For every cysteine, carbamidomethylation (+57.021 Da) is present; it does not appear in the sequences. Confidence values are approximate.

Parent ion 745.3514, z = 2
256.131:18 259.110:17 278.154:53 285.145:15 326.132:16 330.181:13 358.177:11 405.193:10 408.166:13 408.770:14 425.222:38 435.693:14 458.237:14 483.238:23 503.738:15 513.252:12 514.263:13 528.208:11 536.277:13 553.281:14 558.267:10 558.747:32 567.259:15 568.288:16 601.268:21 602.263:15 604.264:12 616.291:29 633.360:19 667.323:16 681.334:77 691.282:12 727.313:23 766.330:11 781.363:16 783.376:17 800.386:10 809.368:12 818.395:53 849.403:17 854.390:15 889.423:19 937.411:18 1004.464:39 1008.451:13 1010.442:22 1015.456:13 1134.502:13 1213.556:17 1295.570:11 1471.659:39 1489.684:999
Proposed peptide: [Gln->pyro-Glu]-QFVQDAHQAGFMK - highly likely, 90%
Modified residues: cyclisation to pyroglutamate on the N-terminus
Elemental formula: C67H96N18O19S
Error: +4.2 ppm
Matched intensity: 73%
Bond coverage: 10 of 12
Protein match: Putative substrate-binding protein of aliphatic sulfonate ABC transporter (Amuc_0409, B2UND5)
Residues: 309-321
Taxon: Akkermansia muciniphila
Measured neutral mass: 1488.688 Da
Residues the ladder does not order: Q1-F2, M12-K13
Peak assignments: 1489.684 is parent+ | 681.334 is y6+ | 818.395 is y7+ | 278.154 is y2+ | 1004.464 is y9+ | 425.222 is y3+ | 616.291 is y11++ | 601.268 is b5+ | 889.423 is y8+ | 937.411 is b8+ | 259.110 is b2+ | 1213.556 is y11-H2O+ | 781.363 is a7+ | 553.281 is y5+ | 1008.451 is b9+ | 330.181 is a3+ | 809.368 is b7+ | 358.177 is b3+

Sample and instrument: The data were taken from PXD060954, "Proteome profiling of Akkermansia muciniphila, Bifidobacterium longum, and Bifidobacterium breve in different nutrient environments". Origin (species): Akkermansia muciniphila ATCC BAA-835. Conditions of this sample: strain: ATCC BAA-835; treatment: monoculture; medium: BHI base medium; material: cell pellet; time: 24 h. Digested with trypsin. Analysis was carried out on timsTOF Pro.